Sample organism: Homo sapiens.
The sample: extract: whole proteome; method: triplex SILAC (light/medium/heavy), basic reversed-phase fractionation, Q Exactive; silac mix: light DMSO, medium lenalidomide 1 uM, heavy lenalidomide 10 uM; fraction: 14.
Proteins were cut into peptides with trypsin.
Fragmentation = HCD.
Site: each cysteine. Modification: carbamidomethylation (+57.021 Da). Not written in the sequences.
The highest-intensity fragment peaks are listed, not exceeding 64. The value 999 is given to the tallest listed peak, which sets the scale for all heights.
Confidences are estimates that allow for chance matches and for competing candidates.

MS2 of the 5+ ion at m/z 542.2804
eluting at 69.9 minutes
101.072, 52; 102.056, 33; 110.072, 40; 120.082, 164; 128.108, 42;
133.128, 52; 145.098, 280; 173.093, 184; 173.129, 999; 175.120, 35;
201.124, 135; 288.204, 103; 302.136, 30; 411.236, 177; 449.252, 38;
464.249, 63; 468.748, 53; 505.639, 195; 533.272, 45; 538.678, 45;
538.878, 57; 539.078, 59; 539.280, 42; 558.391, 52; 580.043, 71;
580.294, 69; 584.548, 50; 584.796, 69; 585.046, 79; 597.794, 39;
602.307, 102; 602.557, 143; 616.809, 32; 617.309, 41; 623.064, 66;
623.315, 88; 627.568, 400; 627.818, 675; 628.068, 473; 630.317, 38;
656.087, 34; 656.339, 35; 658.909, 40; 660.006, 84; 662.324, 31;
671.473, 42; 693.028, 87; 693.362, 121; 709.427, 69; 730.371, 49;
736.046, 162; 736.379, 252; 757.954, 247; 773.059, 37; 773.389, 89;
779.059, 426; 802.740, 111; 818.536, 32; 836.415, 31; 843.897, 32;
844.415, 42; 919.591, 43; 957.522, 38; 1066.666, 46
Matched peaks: 175.120 is y(1); 288.204 is y(2); 411.236 is y(6) 2+; 468.748 is y(7) 2+; 533.272 is y(8) 2+; 597.794 is y(9) 2+; 617.309 is y(14) 3+; 660.006 is y(15) 3+; 693.028 is y(16) 3+; 736.046 is y(17) 3+; 779.059 is y(18) 3+; 802.740 is y(19) 3+; 836.415 is y(20) 3+; 201.124 is b(2); 730.371 is b(7); 173.129 is a(2); 538.678 is parent-H2O 5+; 538.878 is parent-NH3 5+; 302.136 is int. TAE; 101.072 is Q immonium; 102.056 is E immonium; 120.082 is F immonium; 539.078 is parent-NH3 5+ M+1; 539.280 is parent-NH3 5+ M+2; 693.362 is y(16) 3+ M+1; 736.379 is y(17) 3+ M+1
Plausible peptides:
* SLTAEEVKRLEEQEEDTFRELR, very high, 99%
Modified residues: none | Source protein: ATPase family AAA domain-containing protein 2 (ATAD2, Q6PL18) | Protein's organism: Homo sapiens | Stretches of unproven order: S1-L2, R9-Q13, T17-E20